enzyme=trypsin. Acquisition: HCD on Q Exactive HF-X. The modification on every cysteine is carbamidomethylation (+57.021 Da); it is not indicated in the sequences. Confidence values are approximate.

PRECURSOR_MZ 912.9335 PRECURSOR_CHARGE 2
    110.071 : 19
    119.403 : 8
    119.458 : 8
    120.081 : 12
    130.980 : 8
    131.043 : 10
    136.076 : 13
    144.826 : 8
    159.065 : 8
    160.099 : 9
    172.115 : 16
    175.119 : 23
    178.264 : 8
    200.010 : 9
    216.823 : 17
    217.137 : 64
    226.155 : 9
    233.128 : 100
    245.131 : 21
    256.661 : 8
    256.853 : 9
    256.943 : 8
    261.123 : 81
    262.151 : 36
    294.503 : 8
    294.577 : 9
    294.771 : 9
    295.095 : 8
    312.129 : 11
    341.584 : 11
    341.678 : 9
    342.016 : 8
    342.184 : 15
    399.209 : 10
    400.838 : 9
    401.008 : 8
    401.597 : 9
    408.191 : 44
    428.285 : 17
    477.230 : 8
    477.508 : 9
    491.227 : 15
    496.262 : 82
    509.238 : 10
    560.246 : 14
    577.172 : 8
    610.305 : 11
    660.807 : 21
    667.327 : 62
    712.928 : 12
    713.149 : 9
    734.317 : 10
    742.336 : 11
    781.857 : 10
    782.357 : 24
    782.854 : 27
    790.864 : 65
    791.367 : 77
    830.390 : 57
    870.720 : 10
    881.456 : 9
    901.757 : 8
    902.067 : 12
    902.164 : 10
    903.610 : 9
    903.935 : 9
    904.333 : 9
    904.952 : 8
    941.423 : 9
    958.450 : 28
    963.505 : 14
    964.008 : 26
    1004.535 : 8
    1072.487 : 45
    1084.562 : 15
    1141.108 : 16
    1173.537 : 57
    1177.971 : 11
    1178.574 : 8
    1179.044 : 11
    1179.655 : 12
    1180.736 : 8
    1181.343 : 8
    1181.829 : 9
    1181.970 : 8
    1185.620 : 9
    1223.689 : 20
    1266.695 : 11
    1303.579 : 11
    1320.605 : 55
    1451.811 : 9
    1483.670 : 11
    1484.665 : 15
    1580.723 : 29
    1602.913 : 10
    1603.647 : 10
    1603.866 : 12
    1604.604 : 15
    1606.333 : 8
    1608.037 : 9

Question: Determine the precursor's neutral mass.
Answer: First m/z − 1.00728, then × 2: 1823.852 Da.

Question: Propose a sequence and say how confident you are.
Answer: MLPYFTNQYGNPHSR
Estimated confidence: fairly high
Other candidates: -

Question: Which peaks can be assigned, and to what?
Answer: 233.128 is int. PY-28, 496.262 is y4, 261.123 is int. PY, 791.367 is y13^2+ isotope, 790.864 is y13^2+, 217.137 is a2, 667.327 is y6, 1173.537 is y10, 830.390 is y7, 1320.605 is y11, 1072.487 is y9, 408.191 is int. PYF, 262.151 is y2, 1580.723 is y13, 958.450 is y8, 782.854 is b13^2+ isotope, 782.357 is b13^2+, 175.119 is y1, 245.131 is b2, 660.807 is y11^2+, 110.071 is Imm-H, 342.184 is b3, 1484.665 is y12 isotope, 491.227 is int. FTNQ, 136.076 is Imm-Y, 120.081 is Imm-F, 1303.579 is y11-17, 610.305 is y5, 1483.670 is y12, 742.336 is y12^2+, 781.857 is y13-18^2+, 399.209 is y3, 509.238 is int. PYFT, 941.423 is y8-17